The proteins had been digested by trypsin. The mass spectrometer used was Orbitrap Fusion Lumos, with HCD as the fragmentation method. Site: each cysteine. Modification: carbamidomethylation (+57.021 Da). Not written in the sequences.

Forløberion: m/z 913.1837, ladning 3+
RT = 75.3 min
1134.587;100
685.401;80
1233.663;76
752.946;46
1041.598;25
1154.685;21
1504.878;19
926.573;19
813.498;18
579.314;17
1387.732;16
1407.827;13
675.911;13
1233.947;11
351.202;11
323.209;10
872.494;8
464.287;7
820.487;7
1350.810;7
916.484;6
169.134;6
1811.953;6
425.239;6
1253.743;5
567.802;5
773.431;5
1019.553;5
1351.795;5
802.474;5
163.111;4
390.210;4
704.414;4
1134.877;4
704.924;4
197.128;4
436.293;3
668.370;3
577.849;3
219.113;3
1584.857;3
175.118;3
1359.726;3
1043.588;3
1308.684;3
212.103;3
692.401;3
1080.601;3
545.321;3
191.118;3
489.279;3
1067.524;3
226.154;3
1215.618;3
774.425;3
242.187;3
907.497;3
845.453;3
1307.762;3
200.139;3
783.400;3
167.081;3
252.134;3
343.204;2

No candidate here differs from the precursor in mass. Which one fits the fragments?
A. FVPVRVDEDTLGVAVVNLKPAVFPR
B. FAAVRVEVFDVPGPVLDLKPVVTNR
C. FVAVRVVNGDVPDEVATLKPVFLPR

B, i.e. FAAVRVEVFDVPGPVLDLKPVVTNR. Count of matched b and y ions: 2 for A, 28 for B and 2 for C.

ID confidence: secure
Annotated peaks:
ion	m/z
y1	175.12
y3	390.21
y4	489.28
y6	685.40
y6^2	343.20
y7	813.50
y8	926.57
y9	1041.60
y10	1154.69
y10^2	577.85
y11	1253.74
y12	1350.81
y12^2	675.91
y13	1407.83
y13^2	704.41
y14	1504.88
y14^2	752.95
y15^2	802.47
b2	219.11
b5	545.32
b7	773.43
b8	872.49
b9	1019.55
b10	1134.59
b10^2	567.80
b11	1233.66
b13	1387.73
b17	1811.95
y6-NH3	668.37
a2	191.12
precursor-NH3^3	907.50
VP-CO internal	169.13
VP internal	197.13
KP internal	226.15
LK internal	242.19
PGP internal	252.13
VPGP internal	351.20
PVLD internal	425.24
PGPVL internal	464.29
PGPVLD internal	579.31